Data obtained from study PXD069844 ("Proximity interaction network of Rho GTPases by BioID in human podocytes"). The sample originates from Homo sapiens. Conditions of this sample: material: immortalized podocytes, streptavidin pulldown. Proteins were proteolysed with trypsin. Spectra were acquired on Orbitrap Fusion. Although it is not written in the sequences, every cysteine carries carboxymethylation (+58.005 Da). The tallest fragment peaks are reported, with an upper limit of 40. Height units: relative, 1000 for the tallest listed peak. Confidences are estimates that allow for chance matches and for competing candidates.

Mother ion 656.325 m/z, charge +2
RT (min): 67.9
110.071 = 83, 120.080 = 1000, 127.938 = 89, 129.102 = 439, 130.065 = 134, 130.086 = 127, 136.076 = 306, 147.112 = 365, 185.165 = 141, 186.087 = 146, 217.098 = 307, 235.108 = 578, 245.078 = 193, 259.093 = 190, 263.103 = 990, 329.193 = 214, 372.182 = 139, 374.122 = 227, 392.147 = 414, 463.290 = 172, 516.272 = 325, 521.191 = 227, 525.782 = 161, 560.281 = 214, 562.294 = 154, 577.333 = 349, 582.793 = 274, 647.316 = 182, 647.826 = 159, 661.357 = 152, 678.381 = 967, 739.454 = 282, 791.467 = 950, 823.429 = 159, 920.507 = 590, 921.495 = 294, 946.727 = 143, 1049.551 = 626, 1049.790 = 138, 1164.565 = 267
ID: FDEELTNTSKK, firm, 99%
Molecular formula: C56H90N14O22; Monoisotopic mass: 1310.6354 Da; Intensity explained: 73%; From protein: Probable ATP-dependent RNA helicase DDX27 (DDX27, Q96GQ7); Residues: 717-727; Taxon: Homo sapiens; Peptide ends: one end was not made by the enzyme; Order not fixed by the main ion series: T8-K10
Matched peaks:
imm(F) 120.08
y1-H2O 129.10
y1-NH3 130.09
y1 147.11
a2 235.11
int(DE) 245.08
int(EE) 259.09
b2 263.10
int(DEE) 374.12
b3 392.15
y4 463.29
y9-H2O^2 516.27
b4 521.19
y5 577.33
y10^2 582.79
precursor-H2O^2 647.32
y6-NH3 661.36
y6 678.38
y7 791.47
y8 920.51
y9 1049.55